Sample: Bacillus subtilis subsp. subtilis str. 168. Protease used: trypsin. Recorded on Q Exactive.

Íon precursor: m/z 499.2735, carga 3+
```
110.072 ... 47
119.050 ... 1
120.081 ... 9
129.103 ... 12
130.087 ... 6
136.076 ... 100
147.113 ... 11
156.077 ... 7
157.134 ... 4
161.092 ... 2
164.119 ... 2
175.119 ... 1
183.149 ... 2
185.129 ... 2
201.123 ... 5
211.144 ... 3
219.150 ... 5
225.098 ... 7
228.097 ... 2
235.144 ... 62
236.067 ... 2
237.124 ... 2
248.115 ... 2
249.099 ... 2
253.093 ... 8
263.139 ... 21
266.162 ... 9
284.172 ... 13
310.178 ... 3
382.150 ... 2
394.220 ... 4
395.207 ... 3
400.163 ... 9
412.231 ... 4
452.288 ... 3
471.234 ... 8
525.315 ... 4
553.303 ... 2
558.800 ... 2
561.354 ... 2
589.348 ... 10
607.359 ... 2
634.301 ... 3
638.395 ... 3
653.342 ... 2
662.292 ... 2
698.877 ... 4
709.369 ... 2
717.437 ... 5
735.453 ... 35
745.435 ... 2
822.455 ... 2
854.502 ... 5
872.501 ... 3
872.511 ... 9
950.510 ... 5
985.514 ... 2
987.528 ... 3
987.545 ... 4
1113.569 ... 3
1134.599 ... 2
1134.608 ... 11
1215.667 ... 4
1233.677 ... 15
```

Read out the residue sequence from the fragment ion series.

Precursor m/z 499.2735 at 3+ works out to 1494.799 Da neutral mass.

We read the y series from the C-terminus, starting from water plus a proton (19.018):
y1 147.113: +128.095 = K
y2 284.172: +137.059 = H
y3 412.231: +128.059 = Q
y4 525.315: +113.084 = L/I
y5 638.395: +113.080 = L/I
y6 735.453: +97.058 = P
y7 872.511: +137.058 = H
y8 987.545: +115.034 = D
y9 1134.608: +147.063 = F
y10 1233.677: +99.069 = V
MH+ - last y ion: 262.13 = a gap consistent with V + Y

Together the steps give <262.13>VFDHPLLQHK, with each open stretch written as its mass. L = Leu or Ile.

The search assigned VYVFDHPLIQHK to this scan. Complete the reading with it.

- VY: calculated 262.132, observed 262.13
Total: 1494.798 Da calculated, 1494.799 Da from the precursor.

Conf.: very strong
Matched peaks: immonium Y (136.076); a2 (235.144); immonium H (110.072); y6 (735.453); b2 (263.139); y10 (1233.677); y2 (284.172); y1-H2O (129.103); y9 (1134.608); y1 (147.113); int PLIQH (589.348); y7 (872.511); y2-H2O (266.162); immonium F (120.081); int FDH (400.163); int DH (253.093); int DH-CO (225.098); y1-NH3 (130.087); y11++ (698.877); y8 (987.545); y10-H2O (1215.667); y3 (412.231); y4 (525.315); y3-H2O (394.220); int PL (211.144); y3-NH3 (395.207); int PLIQ (452.288); y5 (638.395); y9-H2O++ (558.800); int PL-CO (183.149)